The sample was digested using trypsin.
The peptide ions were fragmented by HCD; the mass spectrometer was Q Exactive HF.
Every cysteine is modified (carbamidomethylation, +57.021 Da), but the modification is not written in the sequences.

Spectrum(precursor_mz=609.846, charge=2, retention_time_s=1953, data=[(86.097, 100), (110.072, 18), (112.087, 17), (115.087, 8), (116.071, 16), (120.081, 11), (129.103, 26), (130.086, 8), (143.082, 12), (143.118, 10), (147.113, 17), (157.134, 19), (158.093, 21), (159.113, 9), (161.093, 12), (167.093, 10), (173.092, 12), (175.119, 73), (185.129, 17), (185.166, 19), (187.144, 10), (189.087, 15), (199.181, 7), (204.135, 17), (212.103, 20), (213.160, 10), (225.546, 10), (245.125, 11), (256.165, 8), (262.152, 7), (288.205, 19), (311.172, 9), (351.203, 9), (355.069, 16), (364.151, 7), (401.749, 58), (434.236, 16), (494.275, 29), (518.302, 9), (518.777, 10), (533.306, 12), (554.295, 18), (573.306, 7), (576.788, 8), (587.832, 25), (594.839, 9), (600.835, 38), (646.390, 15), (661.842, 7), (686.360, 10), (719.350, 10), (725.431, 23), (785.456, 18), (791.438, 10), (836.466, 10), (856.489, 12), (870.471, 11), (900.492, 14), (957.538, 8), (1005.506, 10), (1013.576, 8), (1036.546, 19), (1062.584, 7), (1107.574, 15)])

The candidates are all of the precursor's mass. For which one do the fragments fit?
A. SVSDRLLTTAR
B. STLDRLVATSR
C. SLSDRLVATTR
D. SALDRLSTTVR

Answer: B
Matched b and y ions by option: 1 for A, 11 for B, 1 for C and 1 for D.

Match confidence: 0.99
Fragment ions:
86.097: Imm-L/I
112.087: Imm-R-NH3
158.093: y1-NH3
161.093: a2
173.092: internal AT
175.119: y1
185.166: internal LV-CO
189.087: b2
213.160: internal LV
245.125: y2-NH3
262.152: y2
401.749: y7++
434.236: y4
533.306: y5
573.306: b5
600.835: prec-H2O++
646.390: y6
785.456: b7
856.489: b8
900.492: y8-NH3
957.538: b9
1013.576: y9-NH3